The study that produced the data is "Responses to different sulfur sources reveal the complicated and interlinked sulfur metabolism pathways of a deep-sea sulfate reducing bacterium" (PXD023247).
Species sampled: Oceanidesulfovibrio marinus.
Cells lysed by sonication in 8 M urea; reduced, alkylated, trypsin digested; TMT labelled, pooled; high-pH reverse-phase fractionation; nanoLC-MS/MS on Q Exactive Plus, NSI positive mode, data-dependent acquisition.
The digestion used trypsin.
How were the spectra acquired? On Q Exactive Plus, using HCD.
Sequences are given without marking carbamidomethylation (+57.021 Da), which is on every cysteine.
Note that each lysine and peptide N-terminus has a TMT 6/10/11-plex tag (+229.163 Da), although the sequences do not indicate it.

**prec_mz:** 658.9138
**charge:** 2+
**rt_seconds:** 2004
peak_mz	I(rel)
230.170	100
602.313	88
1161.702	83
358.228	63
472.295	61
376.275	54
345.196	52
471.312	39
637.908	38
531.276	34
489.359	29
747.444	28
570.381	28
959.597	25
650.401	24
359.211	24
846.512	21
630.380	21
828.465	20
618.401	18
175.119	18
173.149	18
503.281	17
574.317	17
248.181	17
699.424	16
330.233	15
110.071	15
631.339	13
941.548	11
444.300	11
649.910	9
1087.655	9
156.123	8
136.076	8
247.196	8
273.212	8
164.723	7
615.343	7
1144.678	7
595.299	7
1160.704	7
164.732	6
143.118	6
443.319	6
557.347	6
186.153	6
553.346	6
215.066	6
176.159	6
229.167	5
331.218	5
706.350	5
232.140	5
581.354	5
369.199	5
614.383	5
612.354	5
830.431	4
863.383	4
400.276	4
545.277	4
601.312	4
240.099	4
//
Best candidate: QIVELEK (0.45); or QIVLEEK (0.30)
These differ by one swap of neighbours.
Observed mass: 1315.813 Da
Fragment matches, assuming the first:
230.170 tag ion
330.233 a(1)+
358.228 b(1)+
376.275 y(1)+
443.319 a(2)+
471.312 b(2)+
570.381 b(3)+
618.401 y(3)+
649.910 precursor-H2O++
650.401 precursor-NH3++
699.424 b(4)+
747.444 y(4)+
846.512 y(5)+
941.548 b(6)+
959.597 y(6)+